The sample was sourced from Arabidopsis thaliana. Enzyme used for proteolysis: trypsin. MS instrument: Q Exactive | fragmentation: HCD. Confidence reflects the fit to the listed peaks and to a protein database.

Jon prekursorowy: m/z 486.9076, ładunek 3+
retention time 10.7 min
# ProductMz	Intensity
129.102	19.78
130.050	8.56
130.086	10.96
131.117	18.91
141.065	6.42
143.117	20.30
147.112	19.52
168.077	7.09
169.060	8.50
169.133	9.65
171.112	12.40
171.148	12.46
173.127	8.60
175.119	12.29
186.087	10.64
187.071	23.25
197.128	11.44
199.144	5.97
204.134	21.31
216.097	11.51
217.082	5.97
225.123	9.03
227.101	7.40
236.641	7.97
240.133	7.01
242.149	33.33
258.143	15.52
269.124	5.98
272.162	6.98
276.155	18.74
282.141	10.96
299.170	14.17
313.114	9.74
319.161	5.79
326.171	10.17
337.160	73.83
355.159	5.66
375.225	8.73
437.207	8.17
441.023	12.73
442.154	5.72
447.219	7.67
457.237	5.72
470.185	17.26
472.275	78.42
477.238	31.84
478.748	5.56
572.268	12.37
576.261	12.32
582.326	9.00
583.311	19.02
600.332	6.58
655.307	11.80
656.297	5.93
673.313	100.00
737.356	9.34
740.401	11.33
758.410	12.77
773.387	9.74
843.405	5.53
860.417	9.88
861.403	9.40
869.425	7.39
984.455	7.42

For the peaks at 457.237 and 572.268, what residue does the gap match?
Delta = 115.031; match: aspartate (D) (residue mass 115.027).

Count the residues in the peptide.
13 residues in total.

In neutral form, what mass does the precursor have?
1457.701 Da; that is (m/z − 1.00728) times 3.

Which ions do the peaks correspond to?
147.11: y1 | 276.16: y2 | 375.23: y3 | 472.28: y4 | 236.64: y4²⁺ | 600.33: y5 | 758.41: y7 | 673.31: y12²⁺ | 242.15: b2 | 457.24: b4 | 572.27: b5 | 129.10: y1-H2O | 130.09: y1-NH3 | 258.14: y2-H2O | 582.33: y5-H2O | 583.31: y5-NH3 | 984.46: y9-H2O | 225.12: b2-NH3 | 169.06: int EG-H2O | 169.13: int PV-CO | 187.07: int EG | 197.13: int PV | 216.10: int NT | 217.08: int TD | 326.17: int PVE

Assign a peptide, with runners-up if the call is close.
LQNTDEGTQPVEK - confident

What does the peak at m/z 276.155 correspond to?
It is y2 at m/z 276.155: the last 2 residues (EK), charge 1+.

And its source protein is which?
Protein TIC 62, chloroplastic (TIC62, Q8H0U5), residues 130 to 142 (not unique: other genes encoding it, 4).

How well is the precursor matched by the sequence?
Using the theoretical m/z of 486.9072, one obtains an error of +0.8 ppm.

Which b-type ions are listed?
b2, b4 and b5.